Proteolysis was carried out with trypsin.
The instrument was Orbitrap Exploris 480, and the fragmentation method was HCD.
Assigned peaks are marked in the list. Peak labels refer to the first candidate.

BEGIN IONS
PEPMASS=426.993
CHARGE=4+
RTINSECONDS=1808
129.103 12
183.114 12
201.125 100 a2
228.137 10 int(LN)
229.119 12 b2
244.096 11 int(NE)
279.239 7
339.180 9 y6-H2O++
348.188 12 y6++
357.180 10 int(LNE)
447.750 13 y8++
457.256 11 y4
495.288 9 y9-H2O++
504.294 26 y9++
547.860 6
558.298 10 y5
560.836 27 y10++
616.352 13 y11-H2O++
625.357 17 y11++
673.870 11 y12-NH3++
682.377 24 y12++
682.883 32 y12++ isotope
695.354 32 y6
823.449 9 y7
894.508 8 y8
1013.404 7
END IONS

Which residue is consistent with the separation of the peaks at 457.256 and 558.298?
They sit 101.042 apart, and that matches threonine (T) (residue mass 101.048).

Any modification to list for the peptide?
None to report.

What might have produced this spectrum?
DILNELLAKHTGQPR
ID confidence: high, 99%
Competing matches: none close

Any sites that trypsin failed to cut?
1 (after K9).

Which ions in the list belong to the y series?
y4, y5, y6, y7, y8, y9, y10, y11 and y12.

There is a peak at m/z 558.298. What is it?
mz=558.298; ion=y5; description=the last 5 residues (TGQPR), charge 1+